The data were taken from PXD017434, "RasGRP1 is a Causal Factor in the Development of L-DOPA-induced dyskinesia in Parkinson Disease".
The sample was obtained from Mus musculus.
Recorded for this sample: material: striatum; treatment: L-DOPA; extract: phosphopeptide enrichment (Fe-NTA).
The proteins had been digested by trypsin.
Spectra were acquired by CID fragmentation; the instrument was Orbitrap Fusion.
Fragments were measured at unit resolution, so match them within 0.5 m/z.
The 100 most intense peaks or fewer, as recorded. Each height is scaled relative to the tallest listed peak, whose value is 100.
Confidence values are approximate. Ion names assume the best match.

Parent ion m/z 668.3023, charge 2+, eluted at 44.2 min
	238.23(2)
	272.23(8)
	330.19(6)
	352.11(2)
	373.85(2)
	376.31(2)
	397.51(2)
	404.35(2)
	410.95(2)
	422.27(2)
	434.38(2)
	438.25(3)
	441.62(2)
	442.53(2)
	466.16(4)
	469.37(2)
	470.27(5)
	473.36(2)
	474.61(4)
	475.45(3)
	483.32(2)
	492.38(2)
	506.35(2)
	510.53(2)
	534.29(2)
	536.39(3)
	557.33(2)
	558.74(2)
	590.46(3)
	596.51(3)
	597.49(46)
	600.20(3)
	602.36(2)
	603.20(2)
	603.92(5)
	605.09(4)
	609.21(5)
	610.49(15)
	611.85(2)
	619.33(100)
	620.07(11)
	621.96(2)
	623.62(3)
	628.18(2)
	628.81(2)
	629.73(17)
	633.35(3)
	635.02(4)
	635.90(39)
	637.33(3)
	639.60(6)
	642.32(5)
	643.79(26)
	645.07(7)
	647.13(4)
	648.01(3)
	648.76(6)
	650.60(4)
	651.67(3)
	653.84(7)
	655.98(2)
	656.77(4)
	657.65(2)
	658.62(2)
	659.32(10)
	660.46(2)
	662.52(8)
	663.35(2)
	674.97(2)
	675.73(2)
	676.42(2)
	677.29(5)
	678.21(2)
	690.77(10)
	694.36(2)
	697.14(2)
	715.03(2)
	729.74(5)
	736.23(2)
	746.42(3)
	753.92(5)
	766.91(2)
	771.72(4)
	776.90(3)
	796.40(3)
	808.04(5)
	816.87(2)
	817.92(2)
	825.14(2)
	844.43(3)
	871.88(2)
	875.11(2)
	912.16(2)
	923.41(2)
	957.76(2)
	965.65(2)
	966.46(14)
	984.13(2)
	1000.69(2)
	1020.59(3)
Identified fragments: y2 +PR (272.23), b5 (796.40), b2-H2O (506.35), b7-H3PO4 (966.46), precursor-H3PO4++ (619.33), precursor-H2O++ (659.32)
Top candidate: [TMT6plex]-YMSGQTS[Phospho]PR (tentative) or [TMT6plex]-YMS[Phospho]GQTSPR (doubtful)
Neutral mass: 1334.590 Da